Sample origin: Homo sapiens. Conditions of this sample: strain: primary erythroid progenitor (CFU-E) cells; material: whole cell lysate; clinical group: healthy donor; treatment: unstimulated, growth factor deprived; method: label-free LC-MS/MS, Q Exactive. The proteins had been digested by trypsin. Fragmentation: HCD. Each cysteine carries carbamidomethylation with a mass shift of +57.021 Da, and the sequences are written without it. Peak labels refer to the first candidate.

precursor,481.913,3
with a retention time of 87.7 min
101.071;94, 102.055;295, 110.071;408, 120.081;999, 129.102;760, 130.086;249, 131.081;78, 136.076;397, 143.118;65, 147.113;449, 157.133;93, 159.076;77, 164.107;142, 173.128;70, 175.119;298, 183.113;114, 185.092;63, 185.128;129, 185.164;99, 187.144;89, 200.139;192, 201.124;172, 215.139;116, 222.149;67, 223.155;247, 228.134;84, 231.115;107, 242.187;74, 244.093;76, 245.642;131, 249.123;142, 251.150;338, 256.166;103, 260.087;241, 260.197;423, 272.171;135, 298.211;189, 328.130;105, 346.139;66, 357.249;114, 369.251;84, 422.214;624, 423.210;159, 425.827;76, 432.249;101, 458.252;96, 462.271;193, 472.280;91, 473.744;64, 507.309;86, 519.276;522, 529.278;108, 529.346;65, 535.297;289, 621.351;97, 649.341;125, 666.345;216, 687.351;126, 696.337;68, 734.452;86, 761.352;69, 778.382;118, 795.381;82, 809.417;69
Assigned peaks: 102.055 imm E, 110.071 imm H, 120.081 imm F, 129.102 y1-H2O, 130.086 y1-NH3, 147.113 y1, 200.139 int NL-CO, 223.155 a2, 228.134 int NL, 242.187 y2-H2O, 244.093 int NE, 251.150 b2, 260.087 int SGD, 260.197 y2, 422.214 b4, 432.249 y4, 519.276 y5, 535.297 b5, 649.341 b6, 666.345 y6, 761.352 b7-NH3, 778.382 b7, 795.381 y7
Rank 1: HIGNLNEFSGDLK, probability 0.99
Protein match: Transferrin receptor protein 2 (TFR2, Q9UP52)
Position in protein: 653-665
Neutral mass: 1442.717 Da